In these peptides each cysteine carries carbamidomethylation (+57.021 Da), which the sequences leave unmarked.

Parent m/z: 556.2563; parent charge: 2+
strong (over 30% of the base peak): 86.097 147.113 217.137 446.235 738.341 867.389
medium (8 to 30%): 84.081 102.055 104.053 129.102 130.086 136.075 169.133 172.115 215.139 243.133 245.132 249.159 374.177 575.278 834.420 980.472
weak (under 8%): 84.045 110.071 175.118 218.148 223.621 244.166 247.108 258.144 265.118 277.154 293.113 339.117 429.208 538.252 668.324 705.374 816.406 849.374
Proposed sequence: MLEYEPSSR
Confidence in the match: high
Could also be: n/a
Formula: C47H74N12O17S; Theoretical neutral mass: 1110.5016 Da; Backbone bonds with an ion: 6 of 8; Precursor neutral mass: 1110.498 Da
Assigned peaks:
- 84.05: Imm-E-H2O
- 86.10: Imm-L/I
- 102.06: Imm-E
- 104.05: Imm-M
- 136.08: Imm-Y
- 175.12: y1
- 215.14: internal LE-CO
- 217.14: a2
- 223.62: y4++
- 243.13: internal LE
- 245.13: b2
- 265.12: internal EY-CO
- 293.11: internal EY
- 374.18: b3
- 429.21: y4-NH3
- 446.24: y4
- 575.28: y5
- 738.34: y6
- 849.37: y7-H2O
- 867.39: y7
- 980.47: y8

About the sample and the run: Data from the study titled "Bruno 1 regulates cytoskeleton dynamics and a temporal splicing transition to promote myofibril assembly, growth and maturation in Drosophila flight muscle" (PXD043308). The sample was taken from Drosophila melanogaster. The sample: material: flight muscle. Peptides were generated by digestion with trypsin. Acquisition details: instrument Q Exactive HF, fragmentation HCD.